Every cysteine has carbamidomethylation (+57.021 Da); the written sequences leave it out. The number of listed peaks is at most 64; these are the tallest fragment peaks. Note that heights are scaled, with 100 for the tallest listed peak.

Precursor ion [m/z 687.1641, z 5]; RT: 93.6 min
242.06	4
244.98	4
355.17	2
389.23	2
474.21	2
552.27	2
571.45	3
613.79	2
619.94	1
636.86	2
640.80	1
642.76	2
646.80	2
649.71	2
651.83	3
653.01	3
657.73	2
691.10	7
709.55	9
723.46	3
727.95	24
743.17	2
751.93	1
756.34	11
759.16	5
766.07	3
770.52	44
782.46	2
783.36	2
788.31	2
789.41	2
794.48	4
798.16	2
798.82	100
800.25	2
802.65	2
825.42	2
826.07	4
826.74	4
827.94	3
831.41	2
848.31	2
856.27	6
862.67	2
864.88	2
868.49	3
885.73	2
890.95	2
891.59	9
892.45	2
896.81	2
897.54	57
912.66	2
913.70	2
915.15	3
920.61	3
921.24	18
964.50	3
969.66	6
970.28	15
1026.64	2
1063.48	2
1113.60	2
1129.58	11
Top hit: IQLGLFAPTQHTSTLIGHVLTSRTGSETVTHE 0.90
Modifications: none | Elemental formula: C150H243N43O49 | Theoretical neutral mass: 3430.7845 Da | Share of listed intensity explained: 28% | From protein: Uncharacterized N-acetyltransferase C9.02c (SPAC9.02c, Q9UT25) | Protein's organism: Schizosaccharomyces pombe | Measured neutral mass: 3430.784 Da | Residues the ladder does not order: I1-Q2, L3-L5, P8-H11, T12-I16, G17-V19, T21-E32
Matched peaks: 653.01 = y12^2+ | 709.55 = y13^2+ | 856.27 = y16^2+ | 1113.60 = y21^2+ | 897.54 = y25^3+ | 921.24 = y26^3+ | 970.28 = y27^3+ | 242.06 = b2 | 891.59 = y25-NH3^3+ or y25-H2O^3+

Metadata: Sampled organism(s): Schizosaccharomyces pombe OY26. Sample conditions: strain: oy26; material: whole cell lysate; extract: in-gel digest with GluC. The proteins underwent Glu-C digestion. The fragmentation method was CID, and the measurements were made on LTQ Orbitrap Elite. Fragments were measured at unit resolution, so match them within 0.5 m/z.